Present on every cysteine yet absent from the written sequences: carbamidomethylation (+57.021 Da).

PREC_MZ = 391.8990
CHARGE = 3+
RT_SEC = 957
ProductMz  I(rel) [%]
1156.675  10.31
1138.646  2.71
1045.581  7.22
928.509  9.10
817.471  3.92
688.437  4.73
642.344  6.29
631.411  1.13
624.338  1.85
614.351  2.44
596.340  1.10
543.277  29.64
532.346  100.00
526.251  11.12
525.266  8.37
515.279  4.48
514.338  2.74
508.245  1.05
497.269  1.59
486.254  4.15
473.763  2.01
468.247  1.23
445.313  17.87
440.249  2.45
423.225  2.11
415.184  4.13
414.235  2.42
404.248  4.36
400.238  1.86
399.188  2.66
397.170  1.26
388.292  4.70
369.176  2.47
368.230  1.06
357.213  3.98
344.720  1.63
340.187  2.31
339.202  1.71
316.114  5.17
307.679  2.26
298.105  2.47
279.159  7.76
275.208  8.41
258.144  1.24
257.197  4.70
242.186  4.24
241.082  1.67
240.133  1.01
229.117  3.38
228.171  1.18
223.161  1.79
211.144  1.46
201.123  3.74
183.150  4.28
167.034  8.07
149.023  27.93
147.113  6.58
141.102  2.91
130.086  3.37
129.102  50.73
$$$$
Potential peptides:
1) KVEEGVSGLKK, 99%
Monoisotopic mass: 1172.6765 Da
Precursor mass error: -1.1 ppm
Intensity explained: 79%
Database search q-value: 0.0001
Protein: Circumsporozoite protein (PF3D7_0220000, O96275)
Species: Plasmodium falciparum
Order not fixed by the main ion series: none
Labelled peaks:
* 129.10 = y1-H2O
* 130.09 = y1-NH3
* 147.11 = y1
* 201.12 = internal VE-CO
* 211.14 = b2-NH3
* 223.16 = y4++
* 228.17 = b2
* 229.12 = internal VE
* 240.13 = internal SGL-H2O
* 242.19 = internal LK
* 257.20 = y2-H2O
* 258.14 = internal SGL
* 275.21 = y2
* 298.11 = internal EEG-H2O
* 316.11 = internal EEG
* 339.20 = b3-H2O
* 340.19 = b3-NH3
* 344.72 = y7++
* 357.21 = b3
* 388.29 = y3
* 400.24 = y8-H2O++
* 415.18 = internal VEEG
* 445.31 = y4
* 468.25 = b4-H2O
* 473.76 = y9++
* 486.25 = b4
* 514.34 = y5-H2O
* 515.28 = a5
* 525.27 = b5-H2O
* 526.25 = b5-NH3
* 532.35 = y5
* 543.28 = b5
* 614.35 = a6
* 624.34 = b6-H2O
* 631.41 = y6
* 642.34 = b6
* 688.44 = y7
* 817.47 = y8
* 928.51 = y9-H2O
* 1045.58 = y10

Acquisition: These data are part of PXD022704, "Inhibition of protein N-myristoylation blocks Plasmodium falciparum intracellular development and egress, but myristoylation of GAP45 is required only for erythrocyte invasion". The biological material was derived from Plasmodium falciparum 3D7. Sample details: strain: 3D7; material: schizont-stage parasites (saponin-lysed infected erythrocytes); treatment: vehicle (DMSO); time: 11 hours labelling, 34 to 45 hours post-invasion; medium: RPMI 1640 with Albumax II; extract: YnMyr-labelled proteins, neutravidin enriched. For digestion, trypsin was used. Measured on Q Exactive.